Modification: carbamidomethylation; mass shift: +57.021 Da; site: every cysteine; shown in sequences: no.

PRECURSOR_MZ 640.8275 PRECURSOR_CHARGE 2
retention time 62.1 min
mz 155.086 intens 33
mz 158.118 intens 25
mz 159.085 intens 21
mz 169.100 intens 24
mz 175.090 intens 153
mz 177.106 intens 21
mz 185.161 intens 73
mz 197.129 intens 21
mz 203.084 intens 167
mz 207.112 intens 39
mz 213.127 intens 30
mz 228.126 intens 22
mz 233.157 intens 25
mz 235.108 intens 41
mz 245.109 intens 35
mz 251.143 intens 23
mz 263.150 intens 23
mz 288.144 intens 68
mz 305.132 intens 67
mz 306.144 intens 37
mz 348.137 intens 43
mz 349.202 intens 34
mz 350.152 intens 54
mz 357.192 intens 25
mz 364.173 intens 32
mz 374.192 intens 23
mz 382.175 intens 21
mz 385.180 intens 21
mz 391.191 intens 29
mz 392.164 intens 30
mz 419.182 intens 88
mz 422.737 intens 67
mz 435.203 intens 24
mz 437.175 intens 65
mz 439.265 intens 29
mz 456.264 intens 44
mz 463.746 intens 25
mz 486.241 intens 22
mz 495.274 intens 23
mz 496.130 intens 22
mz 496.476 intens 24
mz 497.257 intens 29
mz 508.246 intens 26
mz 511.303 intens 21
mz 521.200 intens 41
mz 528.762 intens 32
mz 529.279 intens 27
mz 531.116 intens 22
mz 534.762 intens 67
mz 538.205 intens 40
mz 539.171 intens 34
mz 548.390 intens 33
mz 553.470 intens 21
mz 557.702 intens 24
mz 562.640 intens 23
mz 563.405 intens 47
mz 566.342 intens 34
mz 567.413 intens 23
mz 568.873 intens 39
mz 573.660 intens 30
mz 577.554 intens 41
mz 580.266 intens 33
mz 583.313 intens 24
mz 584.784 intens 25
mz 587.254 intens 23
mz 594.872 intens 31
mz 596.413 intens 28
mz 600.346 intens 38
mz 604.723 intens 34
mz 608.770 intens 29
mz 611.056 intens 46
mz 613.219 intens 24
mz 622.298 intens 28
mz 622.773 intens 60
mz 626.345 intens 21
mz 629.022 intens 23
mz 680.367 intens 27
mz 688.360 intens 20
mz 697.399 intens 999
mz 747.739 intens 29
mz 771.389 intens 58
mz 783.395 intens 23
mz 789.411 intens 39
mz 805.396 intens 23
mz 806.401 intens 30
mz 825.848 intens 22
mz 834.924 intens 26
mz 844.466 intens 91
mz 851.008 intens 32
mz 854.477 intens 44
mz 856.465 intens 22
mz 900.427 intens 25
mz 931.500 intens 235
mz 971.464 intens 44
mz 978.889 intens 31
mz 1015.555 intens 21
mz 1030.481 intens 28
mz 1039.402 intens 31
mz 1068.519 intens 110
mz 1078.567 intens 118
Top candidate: AMFSFPGSPALR
Estimated confidence: fairly high
Molecular formula: C59H89N15O15S
Theoretical neutral mass: 1279.6383 Da
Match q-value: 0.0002
Residues the ladder does not order: A1-M2, G7-R12
Peak labels: 600.346 y(6), 697.399 y(7), 349.202 y(7)^2, 844.466 y(8), 422.737 y(8)^2, 931.500 y(9), 1078.567 y(10), 203.084 b(2), 350.152 b(3), 439.265 y(4)-NH3, 680.367 y(7)-NH3, 175.090 a(2), 207.112 internal-FS-CO, 235.108 internal-FS, 382.175 internal-FSF

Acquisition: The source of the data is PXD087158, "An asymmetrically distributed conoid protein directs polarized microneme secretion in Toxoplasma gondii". Organism: Toxoplasma gondii ME49. Sample details: extract: streptavidin enrichment of biotinylated proteins, in-gel tryptic digest. Cleaved with trypsin.